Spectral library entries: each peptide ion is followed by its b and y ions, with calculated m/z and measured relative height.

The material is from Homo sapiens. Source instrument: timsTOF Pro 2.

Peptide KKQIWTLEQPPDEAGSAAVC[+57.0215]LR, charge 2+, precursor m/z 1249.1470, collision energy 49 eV
385.256 (806) [b3]
448.234 (896) [y3]
684.419 (1000) [b5]
1155.652 (343) [b9]
1464.785 (149) [b12]
1470.701 (149) [y14]

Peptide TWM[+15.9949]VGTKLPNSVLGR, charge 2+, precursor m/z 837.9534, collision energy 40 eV
534.238 (820) [b4]
591.260 (1000) [b5]
742.421 (754) [y7]
855.505 (246) [y8]
1141.669 (197) [y11]
1240.737 (180) [y12]
1443.766 (164) [b13]

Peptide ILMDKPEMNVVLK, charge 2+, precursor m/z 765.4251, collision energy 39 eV
227.175 (147) [b2]
260.197 (306) [y2]
358.216 (159) [b3]
359.265 (173) [y3]
458.334 (75) [y4]
473.243 (254) [b4]
572.377 (84) [y5]
601.338 (142) [b5]
698.391 (29) [b6]
703.417 (110) [y6]
827.433 (32) [b7]
832.460 (142) [y7]
929.512 (1000) [y8]
958.474 (101) [b8]
1057.607 (185) [y9]
1072.517 (318) [b9]
1171.585 (353) [b10]
1172.634 (124) [y10]
1270.653 (92) [b11]
1303.675 (202) [y11]
1383.737 (95) [b12]
1416.759 (61) [y12]

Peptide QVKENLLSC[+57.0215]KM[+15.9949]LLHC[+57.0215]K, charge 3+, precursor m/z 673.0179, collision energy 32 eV
456.761 (1000) [b8^2]
536.776 (726) [b9^2]
599.315 (919) [b5]
653.327 (968) [y10^2]
674.342 (952) [b11^2]
787.426 (1000) [b13^2]
831.412 (661) [y13^2]
895.460 (839) [y14^2]

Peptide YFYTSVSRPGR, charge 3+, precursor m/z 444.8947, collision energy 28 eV
286.667 (289) [y5^2]
329.193 (452) [y3]
336.201 (298) [y6^2]
379.717 (558) [y7^2]
430.241 (529) [y8^2]
502.745 (668) [b8^2]
511.773 (1000) [y9^2]
572.326 (48) [y5]
585.307 (558) [y10^2]
662.282 (120) [b5]
758.427 (298) [y7]
859.474 (207) [y8]
1022.538 (48) [y9]

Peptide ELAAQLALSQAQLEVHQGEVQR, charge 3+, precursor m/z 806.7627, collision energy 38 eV
243.134 (446) [b2]
314.171 (292) [b3]
385.208 (431) [b4]
402.246 (200) [y3]
476.752 (292) [y8^2]
513.267 (523) [b5]
541.273 (223) [y9^2]
588.310 (492) [y5]
597.815 (362) [y10^2]
626.351 (431) [b6]
661.844 (300) [y11^2]
697.363 (200) [y12^2]
697.388 (446) [b7]
716.369 (408) [y6]
761.392 (215) [y13^2]
804.908 (415) [y14^2]
810.472 (77) [b8]
853.427 (1000) [y7]
861.450 (823) [y15^2]
896.969 (431) [y16^2]
897.504 (362) [b9]
952.496 (300) [y8]
953.511 (654) [y17^2]
1009.021 (469) [b19^2]
1017.540 (169) [y18^2]
1053.059 (192) [y19^2]
1081.538 (200) [y9]
1088.577 (177) [y20^2]
1145.119 (377) [y21^2]
1194.623 (369) [y10]
1224.658 (77) [b12]
1521.777 (77) [y13]
1608.809 (77) [y14]

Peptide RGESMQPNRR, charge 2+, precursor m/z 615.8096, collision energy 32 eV
343.172 (1000) [b3]
430.204 (102) [b4]
561.245 (102) [b5]
689.304 (592) [b6]
1017.489 (102) [y8]
1056.500 (837) [b9]
1074.511 (500) [y9]

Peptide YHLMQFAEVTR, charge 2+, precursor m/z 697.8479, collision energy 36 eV
301.130 (1000) [b2]
375.235 (279) [y3]
414.214 (825) [b3]
504.278 (162) [y4]
545.254 (299) [b4]
575.315 (162) [y5]
673.313 (656) [b5]
722.383 (377) [y6]
820.381 (188) [b6]
850.442 (448) [y7]
981.482 (591) [y8]
1020.461 (156) [b8]
1094.566 (162) [y9]
1231.625 (143) [y10]

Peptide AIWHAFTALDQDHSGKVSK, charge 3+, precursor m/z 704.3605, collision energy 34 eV
333.213 (650) [y3]
363.690 (663) [b6^2]
371.208 (241) [b3]
371.714 (1000) [y7^2]
429.227 (626) [y8^2]
508.267 (145) [b4]
518.330 (145) [y5]
550.770 (325) [y10^2]
579.304 (289) [b5]
605.362 (650) [y6]
693.355 (265) [y13^2]
726.372 (241) [b6]
742.421 (265) [y7]
766.889 (253) [y14^2]
802.407 (904) [y15^2]
825.887 (241) [b15^2]
827.420 (277) [b7]
870.937 (554) [y16^2]
963.977 (904) [y17^2]
1020.518 (289) [y18^2]
1100.533 (145) [y10]
1126.568 (120) [b10]
1213.617 (325) [y11]

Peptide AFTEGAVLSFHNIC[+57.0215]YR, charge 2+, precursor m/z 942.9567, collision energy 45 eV
320.160 (686) [b3]
676.330 (1000) [b7]
725.340 (571) [y5]
862.399 (829) [y6]
1096.499 (600) [y8]
1209.583 (571) [y9]

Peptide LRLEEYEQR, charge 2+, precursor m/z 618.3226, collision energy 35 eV
270.192 (95) [b2]
303.178 (609) [y2]
383.277 (238) [b3]
432.220 (95) [y3]
512.319 (1000) [b4]
595.283 (791) [y4]
641.362 (238) [b5]
724.326 (647) [y5]
804.425 (219) [b6]
853.369 (533) [y6]
933.468 (124) [b7]
966.453 (495) [y7]
1061.526 (200) [b8]

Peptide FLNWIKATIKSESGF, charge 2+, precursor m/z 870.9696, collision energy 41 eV
261.160 (596) [b2]
375.203 (625) [b3]
561.282 (615) [b4]
674.366 (644) [b5]
1067.573 (1000) [y10]
1180.657 (394) [y11]
1366.737 (625) [y12]

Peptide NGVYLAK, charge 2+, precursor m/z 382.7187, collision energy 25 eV
218.150 (1000) [y2]
331.234 (323) [y3]
494.297 (615) [y4]
593.366 (400) [y5]
650.387 (723) [y6]